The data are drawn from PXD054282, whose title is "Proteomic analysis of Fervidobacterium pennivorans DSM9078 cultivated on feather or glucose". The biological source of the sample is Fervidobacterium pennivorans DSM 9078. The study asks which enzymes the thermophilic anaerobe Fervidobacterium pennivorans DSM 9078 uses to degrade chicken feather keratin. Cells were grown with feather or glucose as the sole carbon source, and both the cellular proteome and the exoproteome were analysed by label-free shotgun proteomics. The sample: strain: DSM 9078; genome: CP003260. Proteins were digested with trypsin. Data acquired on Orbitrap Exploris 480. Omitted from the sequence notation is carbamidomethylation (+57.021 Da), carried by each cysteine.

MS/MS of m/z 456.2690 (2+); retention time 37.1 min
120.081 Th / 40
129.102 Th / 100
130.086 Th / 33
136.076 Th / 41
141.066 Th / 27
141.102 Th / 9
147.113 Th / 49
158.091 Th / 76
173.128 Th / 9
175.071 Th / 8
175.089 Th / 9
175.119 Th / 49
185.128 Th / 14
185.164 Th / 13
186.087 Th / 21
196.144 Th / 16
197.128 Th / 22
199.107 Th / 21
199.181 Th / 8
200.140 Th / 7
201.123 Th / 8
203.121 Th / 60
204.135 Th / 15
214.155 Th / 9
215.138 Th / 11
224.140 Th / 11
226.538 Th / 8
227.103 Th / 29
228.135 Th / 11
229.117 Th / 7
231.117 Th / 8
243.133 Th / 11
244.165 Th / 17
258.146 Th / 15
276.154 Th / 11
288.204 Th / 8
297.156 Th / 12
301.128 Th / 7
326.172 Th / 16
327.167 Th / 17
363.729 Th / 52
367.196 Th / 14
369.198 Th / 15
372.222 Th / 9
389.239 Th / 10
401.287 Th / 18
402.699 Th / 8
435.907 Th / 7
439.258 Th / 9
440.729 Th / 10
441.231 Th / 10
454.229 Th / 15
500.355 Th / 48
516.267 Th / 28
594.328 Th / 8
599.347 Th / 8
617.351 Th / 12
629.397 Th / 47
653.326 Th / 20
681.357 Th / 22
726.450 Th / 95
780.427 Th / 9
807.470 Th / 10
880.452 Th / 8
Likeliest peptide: NAPEVIIR
Assignment confidence: firm
Molecular formula: C40H70N12O12
Error: -0.2 ppm
Intensity explained: 32%
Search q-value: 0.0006
Protein match: DNA-directed RNA polymerase subunit beta' (rpoC, H9UF08)
Location: 569-576
Measured neutral mass: 910.523 Da
Cleavage: one end was not made by the enzyme
Residues the ladder does not order: N1-A2
Fragment matches:
| m/z | ion |
|---|---|
| 158.091 | a2 |
| 175.119 | y1 |
| 186.087 | b2 |
| 288.204 | y2 |
| 326.172 | int PEV |
| 363.729 | y6(2+) |
| 401.287 | y3 |
| 439.258 | int PEVI |
| 500.355 | y4 |
| 629.397 | y5 |
| 726.450 | y6 |